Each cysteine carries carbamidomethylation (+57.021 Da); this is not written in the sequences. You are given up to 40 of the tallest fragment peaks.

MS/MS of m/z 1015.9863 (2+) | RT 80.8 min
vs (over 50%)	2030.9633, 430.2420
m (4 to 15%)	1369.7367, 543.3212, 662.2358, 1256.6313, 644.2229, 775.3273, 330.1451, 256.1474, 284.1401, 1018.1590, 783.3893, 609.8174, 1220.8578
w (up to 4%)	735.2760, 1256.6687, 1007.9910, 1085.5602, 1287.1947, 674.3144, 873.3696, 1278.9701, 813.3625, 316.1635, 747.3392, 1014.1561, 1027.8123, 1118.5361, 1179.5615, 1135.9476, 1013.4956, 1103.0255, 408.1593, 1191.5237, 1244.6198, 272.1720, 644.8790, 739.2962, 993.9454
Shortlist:
* SEGDSWINGDWQLIPWK, probability 0.90
Matched intensity: 39% | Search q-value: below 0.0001 | Source protein: Lipoprotein (SAMN05444388_105190, A0A1M5P0G1)
Peak identities:
m/z 430.2420: y3
m/z 543.3212: y4
m/z 1085.5602: y8
m/z 1256.6313: y10
m/z 1369.7367: y11
m/z 662.2358: b6
m/z 775.3273: b7
m/z 316.1635: y2-NH3
m/z 644.2229: b6-H2O

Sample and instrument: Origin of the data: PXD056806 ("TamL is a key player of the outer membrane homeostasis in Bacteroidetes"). The biological source of the sample is Flavobacterium johnsoniae. Sample details: medium: CYE medium. Peptides were generated by digestion with trypsin. MS used: timsTOF Pro.